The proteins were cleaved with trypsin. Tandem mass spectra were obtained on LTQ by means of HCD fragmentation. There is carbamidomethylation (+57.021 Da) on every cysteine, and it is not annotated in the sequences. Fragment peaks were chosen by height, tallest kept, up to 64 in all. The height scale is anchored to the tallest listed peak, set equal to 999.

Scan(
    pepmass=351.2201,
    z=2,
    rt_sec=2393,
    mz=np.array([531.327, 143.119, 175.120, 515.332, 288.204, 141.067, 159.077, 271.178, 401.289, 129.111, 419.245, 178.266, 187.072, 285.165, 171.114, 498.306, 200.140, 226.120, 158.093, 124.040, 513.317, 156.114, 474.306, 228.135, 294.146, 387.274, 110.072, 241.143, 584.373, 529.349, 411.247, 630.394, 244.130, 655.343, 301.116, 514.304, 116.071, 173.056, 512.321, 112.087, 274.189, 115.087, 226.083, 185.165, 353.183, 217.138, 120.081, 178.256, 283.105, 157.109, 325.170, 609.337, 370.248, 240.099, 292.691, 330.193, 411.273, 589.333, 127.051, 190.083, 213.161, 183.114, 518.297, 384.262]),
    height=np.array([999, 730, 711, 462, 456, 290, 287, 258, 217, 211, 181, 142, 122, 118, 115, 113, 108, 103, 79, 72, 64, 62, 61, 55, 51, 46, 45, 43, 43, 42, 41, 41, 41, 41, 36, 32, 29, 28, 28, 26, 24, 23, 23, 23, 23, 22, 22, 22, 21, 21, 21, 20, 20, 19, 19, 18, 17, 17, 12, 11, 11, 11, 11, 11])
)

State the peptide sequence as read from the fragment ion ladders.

The uncharged mass of the precursor at m/z 351.2201 (2+) is 700.426 Da.

y ladder as read from the C-terminus, with water plus a proton (19.018) as the base:
y1 175.120: +156.102 = R
y2 288.204: +113.084 = L/I
y3 387.274: +99.070 = V
y4 474.306: +87.032 = S
y5 531.327: +57.021 = G
y6 630.394: +99.067 = V
Difference between MH+ and the last y ion: 71.04 = A

b ions, from the N-terminus, starting at a proton (1.007):
b2 171.114: +170.107 = a mass that would fit A + V, or G + L/I
b3 228.135: +57.021 = G

The spectrum matches AVGSVIR, whose calculated mass is 700.423 Da. Telling L from I takes more than these masses.

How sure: high
Assignments: Imm-R-NH3 at 112.087 | a_2 at 143.119 | y_1-H2O at 157.109 | y_1-NH3 at 158.093 | b_2 at 171.114 | y_1 at 175.120 | internal-VI-CO at 185.165 | a_3 at 200.140 | internal-VI at 213.161 | internal-VGS-H2O at 226.120 | b_3 at 228.135 | internal-VGS at 244.130 | y_2-NH3 at 271.178 | y_2 at 288.204 | y_3-NH3 at 370.248 | y_3 at 387.274 | y_4 at 474.306 | y_5-H2O at 513.317 | y_5-NH3 at 514.304 | y_5 at 531.327 | y_6 at 630.394